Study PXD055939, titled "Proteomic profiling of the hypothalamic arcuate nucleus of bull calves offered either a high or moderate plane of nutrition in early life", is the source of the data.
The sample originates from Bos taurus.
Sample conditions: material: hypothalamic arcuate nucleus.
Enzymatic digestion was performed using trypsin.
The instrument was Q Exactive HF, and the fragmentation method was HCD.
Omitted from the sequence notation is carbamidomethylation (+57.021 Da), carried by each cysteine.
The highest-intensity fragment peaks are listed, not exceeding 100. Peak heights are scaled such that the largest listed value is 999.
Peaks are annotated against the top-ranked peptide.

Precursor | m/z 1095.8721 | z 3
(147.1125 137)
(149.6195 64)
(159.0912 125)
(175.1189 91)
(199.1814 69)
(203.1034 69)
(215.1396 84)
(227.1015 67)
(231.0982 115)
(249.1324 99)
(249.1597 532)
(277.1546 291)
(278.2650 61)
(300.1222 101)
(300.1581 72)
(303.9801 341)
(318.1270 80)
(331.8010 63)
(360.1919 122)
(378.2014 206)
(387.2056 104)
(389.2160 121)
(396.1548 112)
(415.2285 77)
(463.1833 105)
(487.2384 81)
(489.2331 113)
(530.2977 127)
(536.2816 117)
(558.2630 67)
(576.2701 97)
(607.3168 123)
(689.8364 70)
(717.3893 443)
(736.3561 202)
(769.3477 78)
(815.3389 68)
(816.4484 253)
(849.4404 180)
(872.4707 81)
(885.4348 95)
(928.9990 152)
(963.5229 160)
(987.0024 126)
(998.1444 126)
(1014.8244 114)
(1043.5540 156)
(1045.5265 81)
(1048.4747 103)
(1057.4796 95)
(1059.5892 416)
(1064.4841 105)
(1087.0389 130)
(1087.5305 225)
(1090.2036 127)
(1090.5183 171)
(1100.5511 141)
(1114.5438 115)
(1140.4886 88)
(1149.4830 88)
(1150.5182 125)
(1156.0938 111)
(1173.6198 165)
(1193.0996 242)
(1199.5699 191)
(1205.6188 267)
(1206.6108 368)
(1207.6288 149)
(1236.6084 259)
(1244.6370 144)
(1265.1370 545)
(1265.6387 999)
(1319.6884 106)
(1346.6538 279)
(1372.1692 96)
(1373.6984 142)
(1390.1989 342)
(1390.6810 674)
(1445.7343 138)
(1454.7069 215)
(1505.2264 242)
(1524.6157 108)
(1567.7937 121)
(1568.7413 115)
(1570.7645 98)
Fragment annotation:
147.1125 y1 +K
389.2160 y4 +GNA
536.2816 y5 +F
607.3168 y6 +A
736.3561 y7 +E
849.4404 y8 +L
1059.5892 y10 +PL
530.2977 y10 2+
1173.6198 y11 +N
1373.6984 y13 +EA
928.9990 y17 2+
1100.5511 y20 2+ +DID
1193.0996 y22 2+ +GQ
1236.6084 y23 2+ +S
1265.1370 y24 2+ +G
1346.6538 y25 2+ +Y
1390.1989 y26 2+ +S
1454.7069 y27 2+ +E
1505.2264 y28 2+ +T
277.1546 b2 +YL
378.2014 b3 +T
1156.0938 y21-NH3 2+
360.1919 b3-H2O
489.2331 b4-H2O
576.2701 b5-H2O
1048.4747 b19-NH3 2+
249.1597 a2
1090.2036 precursor-NH3 3+
203.1034 int(TE-CO)
215.1396 int(LT)
231.0982 int(TE)
318.1270 int(TES)
1265.6387 y24 2+ iso1
Best hit: YLTESYGSGQDIDDRIVEANPLLEAFGNAK
Conf.: almost certain, 99%
Share of listed intensity explained: 50%
Bonds covered: 18 of 29
Protein: Unconventional myosin-VI (MYO6, E1BPK6)
Location: 167-196
Precursor neutral mass: 3284.594 Da